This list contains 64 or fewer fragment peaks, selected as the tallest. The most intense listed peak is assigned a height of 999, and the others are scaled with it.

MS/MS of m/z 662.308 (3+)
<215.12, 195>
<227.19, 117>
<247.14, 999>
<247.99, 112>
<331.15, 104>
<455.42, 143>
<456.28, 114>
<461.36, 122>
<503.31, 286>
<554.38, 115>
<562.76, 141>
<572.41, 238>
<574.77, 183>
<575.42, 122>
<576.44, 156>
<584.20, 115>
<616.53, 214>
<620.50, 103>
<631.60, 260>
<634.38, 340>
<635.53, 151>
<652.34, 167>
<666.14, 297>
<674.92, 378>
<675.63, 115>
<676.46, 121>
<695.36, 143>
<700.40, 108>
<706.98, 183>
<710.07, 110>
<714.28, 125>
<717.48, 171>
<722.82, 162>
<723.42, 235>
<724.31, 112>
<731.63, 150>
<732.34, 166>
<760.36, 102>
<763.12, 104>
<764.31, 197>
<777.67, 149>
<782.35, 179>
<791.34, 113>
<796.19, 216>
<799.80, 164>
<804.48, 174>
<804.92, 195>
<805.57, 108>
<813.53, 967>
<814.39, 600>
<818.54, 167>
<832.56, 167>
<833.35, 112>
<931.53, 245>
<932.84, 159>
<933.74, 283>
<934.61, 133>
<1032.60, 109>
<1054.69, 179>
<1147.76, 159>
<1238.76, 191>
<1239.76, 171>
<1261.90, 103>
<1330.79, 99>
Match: VDGDGKPYVTDNSNYIID
Est. probability: 0.99
Runners-up: -
Mods: none; Explained intensity: 34%; Cleavages seen: 10 of 17; Measured neutral mass: 1983.902 Da; Specificity: one end was not made by the enzyme; Residues the ladder does not order: V1-D2, G3-K6, P7-Y8, N14-Y15, I17-D18
Annotation:
b2: 215.12
y2: 247.14
b6-H2O: 554.38
b6: 572.41
b12++: 631.60
b7-NH3: 652.34
b13++: 674.92
b15-H2O++ or a8: 804.48
b15++: 813.53
b8: 832.56
b9: 931.53
b10: 1032.60
y9: 1054.69
b11: 1147.76

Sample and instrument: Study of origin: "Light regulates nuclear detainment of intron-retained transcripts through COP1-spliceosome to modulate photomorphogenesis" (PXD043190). Sample source (organism): Arabidopsis thaliana. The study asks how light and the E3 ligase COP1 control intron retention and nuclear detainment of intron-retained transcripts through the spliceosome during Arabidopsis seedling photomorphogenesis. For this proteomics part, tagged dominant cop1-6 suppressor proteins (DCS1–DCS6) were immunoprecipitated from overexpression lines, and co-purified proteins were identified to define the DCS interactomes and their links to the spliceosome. The sample was digested using trypsin. Data were collected with HCD fragmentation on Orbitrap Fusion. Fragment tolerance: 0.5 m/z.